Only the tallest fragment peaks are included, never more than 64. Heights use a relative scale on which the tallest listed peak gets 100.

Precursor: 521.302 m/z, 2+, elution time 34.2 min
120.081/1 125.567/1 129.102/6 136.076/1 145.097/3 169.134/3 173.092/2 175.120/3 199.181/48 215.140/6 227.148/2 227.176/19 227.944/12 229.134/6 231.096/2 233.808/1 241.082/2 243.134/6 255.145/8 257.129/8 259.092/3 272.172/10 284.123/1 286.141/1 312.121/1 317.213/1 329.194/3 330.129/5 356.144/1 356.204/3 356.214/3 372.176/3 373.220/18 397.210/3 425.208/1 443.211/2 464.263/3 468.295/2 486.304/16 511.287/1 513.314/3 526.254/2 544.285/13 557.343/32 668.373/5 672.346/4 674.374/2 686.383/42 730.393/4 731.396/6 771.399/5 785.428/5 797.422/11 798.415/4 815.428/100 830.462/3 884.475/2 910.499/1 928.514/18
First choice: LLEEAITPR
How sure: 99%
Elemental formula: C46H80N12O15
Monoisotopic mass: 1040.5866 Da
Backbone bonds with an ion: 8 of 8
Order not shown by the fragments: none
Ions assigned: 175.120: y1 | 272.172: y2 | 373.220: y3 | 486.304: y4 | 557.343: y5 | 686.383: y6 | 815.428: y7 | 928.514: y8 | 227.176: b2 | 356.214: b3 | 255.145: y2-NH3 | 468.295: y4-H2O | 668.373: y6-H2O | 797.422: y7-H2O | 910.499: y8-H2O | 199.181: a2 | 215.140: internal-IT | 231.096: internal-EE-CO | 241.082: internal-EE-H2O | 243.134: internal-LE | 259.092: internal-EE | 312.121: internal-EEA-H2O | 330.129: internal-EEA | 372.176: internal-LEE | 443.211: internal-LEEA

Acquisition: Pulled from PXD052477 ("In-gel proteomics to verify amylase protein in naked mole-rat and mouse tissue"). Organisms in this study: Mus musculus and Heterocephalus glaber. The sample: extract: in-gel tryptic digest. Digestion was done with trypsin. Acquisition: HCD on Orbitrap Exploris 480.